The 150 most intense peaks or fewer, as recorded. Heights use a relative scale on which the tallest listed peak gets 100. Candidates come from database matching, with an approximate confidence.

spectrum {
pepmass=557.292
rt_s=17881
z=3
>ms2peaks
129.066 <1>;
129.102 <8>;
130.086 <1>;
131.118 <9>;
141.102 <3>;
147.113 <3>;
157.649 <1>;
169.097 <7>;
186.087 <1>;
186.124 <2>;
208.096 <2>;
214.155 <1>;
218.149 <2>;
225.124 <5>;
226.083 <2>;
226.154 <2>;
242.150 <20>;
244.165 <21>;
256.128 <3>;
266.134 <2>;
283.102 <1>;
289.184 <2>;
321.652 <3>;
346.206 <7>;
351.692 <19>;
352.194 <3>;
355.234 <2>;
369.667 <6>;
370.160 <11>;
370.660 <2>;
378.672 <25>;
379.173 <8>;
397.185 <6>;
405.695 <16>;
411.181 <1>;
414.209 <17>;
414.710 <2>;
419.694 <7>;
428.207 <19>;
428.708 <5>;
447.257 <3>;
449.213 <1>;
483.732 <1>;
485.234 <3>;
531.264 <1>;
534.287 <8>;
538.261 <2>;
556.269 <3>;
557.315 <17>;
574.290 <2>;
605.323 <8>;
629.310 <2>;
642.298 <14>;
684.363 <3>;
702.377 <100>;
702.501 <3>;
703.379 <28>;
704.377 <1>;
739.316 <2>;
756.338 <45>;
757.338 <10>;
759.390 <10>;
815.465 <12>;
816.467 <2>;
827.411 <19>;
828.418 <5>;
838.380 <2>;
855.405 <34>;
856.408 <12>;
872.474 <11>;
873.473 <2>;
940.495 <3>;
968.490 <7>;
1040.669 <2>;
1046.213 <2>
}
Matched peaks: 147.113 [y1 +K]; 218.149 [y2 +A]; 289.184 [y3 +A]; 346.206 [y4 +G]; 447.257 [y5 +T]; 534.287 [y6 +S]; 605.323 [y7 +A]; 702.377 [y8 +P]; 351.692 [y8^2]; 815.465 [y9 +I]; 642.298 [b7]; 321.652 [b7^2]; 756.338 [b8 +N]; 378.672 [b8^2]; 855.405 [b9 +V]; 428.207 [b9^2]; 968.490 [b10 +I]; 129.102 [y1-18]; 130.086 [y1-17]; 684.363 [y8-18]; 739.316 [b8-17]; 369.667 [b8-18^2]; 370.160 [b8-17^2]; 838.380 [b9-17]; 419.694 [b9-17^2]; 827.411 [a9]; 940.495 [a10]; 129.066 [int(GA)]; 141.102 [int(PA-28)]; 169.097 [int(PA)]; 186.087 [int(GQ)]; 256.128 [int(PAS)]; 485.234 [int(PASTGA)]; 352.194 [y8^2 13C]; 370.660 [b8-17^2 13C]; 379.173 [b8^2 13C]; 428.708 [b9^2 13C]; 703.379 [y8 13C]; 704.377 [y8 13C2]; 757.338 [b8 13C]; 816.467 [y9 13C]; 828.418 [a9 13C]; 856.408 [b9 13C]
Assignment: DGRGAGQNVIPASTGAAK (0.99)
Formula: C68H116N24O25; Calculated mass: 1668.8543 Da; Bond coverage: 11 of 17; Measured neutral mass: 1668.854 Da

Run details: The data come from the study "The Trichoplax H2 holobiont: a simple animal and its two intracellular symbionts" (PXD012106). Sample organism: Trichoplax sp. H2. Recorded for this sample: material: whole animals. Proteins were proteolysed with trypsin. Spectra were acquired by HCD fragmentation; the instrument was Q Exactive.